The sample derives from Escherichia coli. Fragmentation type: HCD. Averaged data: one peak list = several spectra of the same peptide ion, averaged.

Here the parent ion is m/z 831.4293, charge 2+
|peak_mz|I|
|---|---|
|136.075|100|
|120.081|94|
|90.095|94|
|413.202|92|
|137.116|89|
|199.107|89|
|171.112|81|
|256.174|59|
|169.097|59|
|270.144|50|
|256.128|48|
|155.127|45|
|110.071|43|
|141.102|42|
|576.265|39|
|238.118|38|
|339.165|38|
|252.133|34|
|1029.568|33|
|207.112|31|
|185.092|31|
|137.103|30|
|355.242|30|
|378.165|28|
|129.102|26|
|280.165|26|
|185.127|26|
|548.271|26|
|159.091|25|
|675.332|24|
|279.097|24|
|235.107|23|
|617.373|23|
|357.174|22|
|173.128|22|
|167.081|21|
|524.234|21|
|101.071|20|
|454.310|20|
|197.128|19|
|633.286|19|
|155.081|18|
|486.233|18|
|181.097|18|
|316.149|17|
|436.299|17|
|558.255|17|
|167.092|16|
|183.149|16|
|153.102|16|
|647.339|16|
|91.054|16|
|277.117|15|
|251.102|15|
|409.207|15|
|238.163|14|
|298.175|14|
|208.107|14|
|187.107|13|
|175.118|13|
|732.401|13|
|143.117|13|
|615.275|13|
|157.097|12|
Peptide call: TPASFEPSIDYVVTK[Label:13C(6)15N(2)] (secure)
PTMs: a heavy SILAC label on K15
Molecular formula: C70[13C]6H116N14[15N]2O25
Taxon: Escherichia coli
Order taken from the database: T1-P2, F5-E6, P7-I9
Ion assignments:
- y1, 155.13
- y2, 256.17
- y3, 355.24
- y4, 454.31
- y5, 617.37
- y6, 732.40
- y9, 1029.57
- b2, 199.11
- b3, 270.14
- b4, 357.17
- b6, 633.29
- y1-H2O, 137.12
- y2-H2O, 238.16
- y4-H2O, 436.30
- b2-H2O, 181.10
- b3-H2O, 252.13
- b4-H2O, 339.17
- b5-H2O, 486.23
- b6-H2O, 615.28
- a2, 171.11
- int(PA-CO), 141.10
- int(PS-CO), 157.10
- int(PS-H2O), 167.08
- int(PA), 169.10
- int(PS), 185.09
- int(SF-CO), 207.11
- int(SF), 235.11
- int(PAS-H2O), 238.12
- int(DY-CO), 251.10
- int(PAS), 256.13
- int(FE), 277.12
- int(DY), 279.10
- int(PSI-H2O), 280.17
- int(PSI), 298.18
- int(SID), 316.15
- int(DYV), 378.17
- int(PSID), 413.20
- int(PSIDY), 576.27
- int(PSIDYV), 675.33
- imm(F), 120.08
- imm(Y), 136.08